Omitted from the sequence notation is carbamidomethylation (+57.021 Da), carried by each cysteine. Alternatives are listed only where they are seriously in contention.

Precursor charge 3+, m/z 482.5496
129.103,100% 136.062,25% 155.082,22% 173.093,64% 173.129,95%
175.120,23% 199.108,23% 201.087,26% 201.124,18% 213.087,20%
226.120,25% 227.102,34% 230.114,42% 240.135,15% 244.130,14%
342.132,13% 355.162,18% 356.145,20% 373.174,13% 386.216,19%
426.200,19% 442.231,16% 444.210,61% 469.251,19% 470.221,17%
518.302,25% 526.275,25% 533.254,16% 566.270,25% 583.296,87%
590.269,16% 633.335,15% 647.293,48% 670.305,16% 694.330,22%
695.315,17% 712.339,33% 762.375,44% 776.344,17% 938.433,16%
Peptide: AEKDPEEGGM[+15.9949]RPN
Est. probability: 0.99
Formula: C57H92N18O24S
Mass error: +1.2 ppm
Observed mass: 1444.627 Da
Residues whose order the peaks leave open: A1-E2, K3-D4, P5-E6, P12-N13
Marked peaks:
| m/z | ion |
|---|---|
| 173.09 | a2 |
| 201.09 | b2 |
| 213.09 | y2-NH3 |
| 230.11 | y2 |
| 342.13 | DPE internal |
| 355.16 | EKD-H2O internal |
| 356.15 | PEE internal |
| 373.17 | EKD internal |
| 386.22 | y3 |
| 426.20 | b4-H2O |
| 444.21 | b4 |
| 469.25 | y4-CH4SO |
| 526.28 | y5-CH4SO |
| 533.25 | y4 |
| 583.30 | y6-CH4SO |
| 590.27 | y5 |
| 647.29 | y6 |
| 670.31 | b6 |
| 712.34 | y7-CH4SO |
| 776.34 | y7 |
| 938.43 | y9-CH4SO |

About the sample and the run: Proteolytic enzyme: trypsin. Instrument and fragmentation method: Q Exactive HF, HCD.